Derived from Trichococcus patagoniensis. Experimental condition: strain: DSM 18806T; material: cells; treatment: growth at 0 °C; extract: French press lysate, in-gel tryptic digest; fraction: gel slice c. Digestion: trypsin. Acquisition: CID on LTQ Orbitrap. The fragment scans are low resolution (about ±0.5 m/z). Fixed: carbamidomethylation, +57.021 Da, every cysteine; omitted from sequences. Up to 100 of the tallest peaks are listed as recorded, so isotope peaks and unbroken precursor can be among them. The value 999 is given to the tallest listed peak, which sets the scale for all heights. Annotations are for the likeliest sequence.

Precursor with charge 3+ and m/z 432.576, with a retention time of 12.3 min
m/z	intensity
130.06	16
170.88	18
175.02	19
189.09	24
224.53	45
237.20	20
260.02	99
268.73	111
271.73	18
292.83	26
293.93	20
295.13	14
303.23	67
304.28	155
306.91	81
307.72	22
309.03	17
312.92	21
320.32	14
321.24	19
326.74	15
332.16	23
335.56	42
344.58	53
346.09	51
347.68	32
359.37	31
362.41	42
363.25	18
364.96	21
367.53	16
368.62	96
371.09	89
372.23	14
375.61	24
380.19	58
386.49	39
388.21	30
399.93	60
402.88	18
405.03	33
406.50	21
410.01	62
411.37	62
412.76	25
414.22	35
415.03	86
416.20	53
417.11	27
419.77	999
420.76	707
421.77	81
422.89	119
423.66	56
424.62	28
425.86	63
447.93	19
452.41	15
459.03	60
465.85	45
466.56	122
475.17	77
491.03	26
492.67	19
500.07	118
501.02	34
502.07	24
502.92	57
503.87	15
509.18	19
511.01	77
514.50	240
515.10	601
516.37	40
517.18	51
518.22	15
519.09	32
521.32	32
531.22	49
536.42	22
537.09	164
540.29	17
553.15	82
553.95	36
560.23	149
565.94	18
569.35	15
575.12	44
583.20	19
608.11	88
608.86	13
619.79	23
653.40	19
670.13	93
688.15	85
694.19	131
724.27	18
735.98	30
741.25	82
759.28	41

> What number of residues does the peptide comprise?
Length: 12 residues.

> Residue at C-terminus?
Residue: lysine (K).

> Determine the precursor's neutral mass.
Using (m/z − 1.00728) × 3, the mass is 1294.706 Da.

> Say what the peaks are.
344.58 y(6)++, 346.09 y(3), 364.96 b(3), 368.62 b(7)++, 371.09 y(7)-H2O++, 466.56 y(9)++ or b(9)-H2O++, 519.09 b(5)-H2O, 537.09 b(5), 560.23 y(5), 575.12 b(11)++, 608.11 b(6), 688.15 y(6), 741.25 y(7)-H2O, 759.28 y(7)

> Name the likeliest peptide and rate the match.
#1 HVQTAAQTLAQK, firm

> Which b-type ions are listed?
b3, b5, b6, b7 and b11.